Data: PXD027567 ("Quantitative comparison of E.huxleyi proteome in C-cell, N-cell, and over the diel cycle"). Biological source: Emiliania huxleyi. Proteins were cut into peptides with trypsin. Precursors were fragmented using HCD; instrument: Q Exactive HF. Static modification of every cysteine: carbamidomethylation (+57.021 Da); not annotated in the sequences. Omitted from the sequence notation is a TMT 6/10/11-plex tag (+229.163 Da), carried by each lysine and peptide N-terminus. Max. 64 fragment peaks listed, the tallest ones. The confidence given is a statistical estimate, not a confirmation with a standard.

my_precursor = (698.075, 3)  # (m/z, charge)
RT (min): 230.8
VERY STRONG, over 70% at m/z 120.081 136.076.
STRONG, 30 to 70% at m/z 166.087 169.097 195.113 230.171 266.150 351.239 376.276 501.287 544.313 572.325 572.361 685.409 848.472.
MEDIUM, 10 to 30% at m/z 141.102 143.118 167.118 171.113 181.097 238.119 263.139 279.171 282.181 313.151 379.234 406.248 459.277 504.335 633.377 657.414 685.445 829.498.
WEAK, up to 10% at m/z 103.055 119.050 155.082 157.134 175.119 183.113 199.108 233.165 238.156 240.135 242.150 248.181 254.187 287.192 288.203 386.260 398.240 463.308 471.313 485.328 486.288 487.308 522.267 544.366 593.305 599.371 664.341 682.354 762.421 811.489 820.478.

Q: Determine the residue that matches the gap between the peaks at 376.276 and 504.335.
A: That is a gap of 128.059, so it matches glutamine (Q) (residue mass 128.059).

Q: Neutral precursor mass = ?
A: The expression (m/z − 1.00728) × 3 evaluates to 2091.203 Da.

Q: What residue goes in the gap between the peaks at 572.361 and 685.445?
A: The step is 113.084; leucine or isoleucine (L/I) has residue mass 113.084 and matches it.

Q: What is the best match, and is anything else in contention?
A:
1. ASAILSGLQFLEEQK: almost certain

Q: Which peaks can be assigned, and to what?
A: imm(F) = 120.081, whole tag = 230.171, y1 = 376.276, b3 = 459.277, y2-NH3 = 487.308, y2 = 504.335, a4 = 544.366, b4 = 572.361, y3 = 633.377, b5 = 685.445, y4 = 762.421, b7-H2O = 811.489, b7 = 829.498

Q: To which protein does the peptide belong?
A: ABC transporter (EMIHUDRAFT_463753, R1E4G2), residues 203 to 217; it is shared, with other genes numbering 1.